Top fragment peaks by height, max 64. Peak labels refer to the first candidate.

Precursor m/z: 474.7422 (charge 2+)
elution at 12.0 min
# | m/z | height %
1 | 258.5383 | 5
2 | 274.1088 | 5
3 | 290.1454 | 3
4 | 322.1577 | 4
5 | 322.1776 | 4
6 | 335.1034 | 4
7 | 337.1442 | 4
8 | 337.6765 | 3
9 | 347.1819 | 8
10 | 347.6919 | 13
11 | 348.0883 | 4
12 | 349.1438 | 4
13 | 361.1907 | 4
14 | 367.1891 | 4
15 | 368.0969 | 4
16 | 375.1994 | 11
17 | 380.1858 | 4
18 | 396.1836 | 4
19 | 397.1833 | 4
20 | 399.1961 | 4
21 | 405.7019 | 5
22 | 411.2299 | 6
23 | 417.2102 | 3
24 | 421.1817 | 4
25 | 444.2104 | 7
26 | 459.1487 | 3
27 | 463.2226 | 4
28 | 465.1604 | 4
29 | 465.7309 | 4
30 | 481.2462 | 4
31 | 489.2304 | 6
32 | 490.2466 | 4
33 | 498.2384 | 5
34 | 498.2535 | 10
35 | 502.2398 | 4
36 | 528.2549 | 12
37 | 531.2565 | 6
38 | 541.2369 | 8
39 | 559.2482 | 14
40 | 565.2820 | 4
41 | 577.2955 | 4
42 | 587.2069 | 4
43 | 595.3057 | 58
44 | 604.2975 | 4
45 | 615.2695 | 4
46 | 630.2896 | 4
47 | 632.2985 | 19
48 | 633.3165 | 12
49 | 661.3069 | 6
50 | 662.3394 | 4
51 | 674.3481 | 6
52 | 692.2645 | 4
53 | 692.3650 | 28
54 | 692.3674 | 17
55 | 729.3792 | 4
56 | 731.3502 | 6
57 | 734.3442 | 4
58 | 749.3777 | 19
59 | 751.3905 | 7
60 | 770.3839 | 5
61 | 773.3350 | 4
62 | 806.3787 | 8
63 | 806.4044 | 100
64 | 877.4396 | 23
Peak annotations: y3 at 411.2299 | y4 at 498.2535 | y5 at 595.3057 | y6 at 692.3650 | y7 at 749.3777 | y7++ at 375.1994 | y8 at 806.4044 | y9 at 877.4396 | y5-H2O at 577.2955 | y6-H2O at 674.3481 | y6-H2O++ at 337.6765 | precursor-H2O++ at 465.7309
Peptide call: AAGGPPSYTK
P(correct): 99%
Calculated monoisotopic mass: 947.4712 Da
Error: -1.5 ppm
Backbone bonds with an ion: 7 of 9
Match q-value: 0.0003
Protein match: 1-deoxy-D-xylulose-5-phosphate synthase (dxs, B8GXC4)
Residues: 313-322
Protein's organism: Caulobacter vibrioides
Order not shown by the fragments: Y8-K10

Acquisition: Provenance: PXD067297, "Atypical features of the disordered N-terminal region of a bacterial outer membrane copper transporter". Taxon: Caulobacter vibrioides NA1000. Experimental condition: strain: NA1000; medium: PYE. Proteolysis: trypsin. Instrument: timsTOF Pro.